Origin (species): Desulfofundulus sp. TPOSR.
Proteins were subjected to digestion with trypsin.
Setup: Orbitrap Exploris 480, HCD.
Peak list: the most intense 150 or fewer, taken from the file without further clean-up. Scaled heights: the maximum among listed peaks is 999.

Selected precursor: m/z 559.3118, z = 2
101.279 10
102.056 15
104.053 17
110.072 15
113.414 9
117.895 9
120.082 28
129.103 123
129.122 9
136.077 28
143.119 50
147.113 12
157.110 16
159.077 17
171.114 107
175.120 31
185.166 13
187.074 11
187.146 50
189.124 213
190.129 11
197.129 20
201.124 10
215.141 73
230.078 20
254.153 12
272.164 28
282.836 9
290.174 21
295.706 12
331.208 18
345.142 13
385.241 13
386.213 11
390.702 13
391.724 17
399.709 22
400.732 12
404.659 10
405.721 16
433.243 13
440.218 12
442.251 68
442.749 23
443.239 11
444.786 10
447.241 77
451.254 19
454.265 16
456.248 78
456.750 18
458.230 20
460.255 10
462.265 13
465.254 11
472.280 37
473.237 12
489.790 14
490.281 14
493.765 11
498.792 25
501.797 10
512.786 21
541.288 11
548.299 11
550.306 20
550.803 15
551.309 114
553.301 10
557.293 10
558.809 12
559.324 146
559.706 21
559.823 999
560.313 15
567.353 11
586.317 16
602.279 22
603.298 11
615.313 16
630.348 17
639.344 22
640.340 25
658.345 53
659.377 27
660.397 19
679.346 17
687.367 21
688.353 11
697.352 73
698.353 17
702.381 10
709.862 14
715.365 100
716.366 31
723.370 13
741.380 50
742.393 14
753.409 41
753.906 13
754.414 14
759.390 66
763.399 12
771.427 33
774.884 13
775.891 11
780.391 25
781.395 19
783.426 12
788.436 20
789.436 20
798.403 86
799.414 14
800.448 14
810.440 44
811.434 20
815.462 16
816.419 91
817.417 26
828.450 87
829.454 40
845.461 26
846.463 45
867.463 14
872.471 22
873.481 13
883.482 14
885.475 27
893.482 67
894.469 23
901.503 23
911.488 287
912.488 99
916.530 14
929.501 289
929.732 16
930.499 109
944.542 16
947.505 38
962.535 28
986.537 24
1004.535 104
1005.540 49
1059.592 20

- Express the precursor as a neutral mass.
  From (m/z − 1.00728) × 2 we get 1116.609 Da.

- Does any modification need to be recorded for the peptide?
  No modifications to list.

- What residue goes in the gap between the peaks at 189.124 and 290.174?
  With a residue mass of 101.048, threonine (T) matches the gap of 101.050.

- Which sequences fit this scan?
  1. IGTGEKELTLG - high, 99%

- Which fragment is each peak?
  189.124: y2; 290.174: y3; 660.397: y6; 789.436: y7; 846.463: y8; 947.505: y9; 1004.535: y10; 171.114: b2; 272.164: b3; 458.230: b5; 586.317: b6; 715.365: b7; 828.450: b8; 929.501: b9; 465.254: b9++; 385.241: y4-H2O; 771.427: y7-H2O; 386.213: y7-H2O++; 493.765: y10-H2O++; 254.153: b3-H2O; 440.218: b5-H2O; 697.352: b7-H2O; 810.440: b8-H2O; 405.721: b8-H2O++; 911.488: b9-H2O; 456.248: b9-H2O++; 512.786: b10-H2O++; 143.119: a2; 687.367: a7; 901.503: a9; 550.306: precursor-H2O++; 159.077: internal GT; 187.074: internal GE; 187.146: internal LT-CO; 197.129: internal LT-H2O; 215.141: internal LT; 345.142: internal GTGE; 472.280: internal KELT; 102.056: E immonium; 190.129: y2 M+1; 456.750: b9-H2O++ M+1; 550.803: precursor-H2O++ M+1; 698.353: b7-H2O M+1; 716.366: b7 M+1; 829.454: b8 M+1; 912.488: b9-H2O M+1; 930.499: b9 M+1; 1005.540: y10 M+1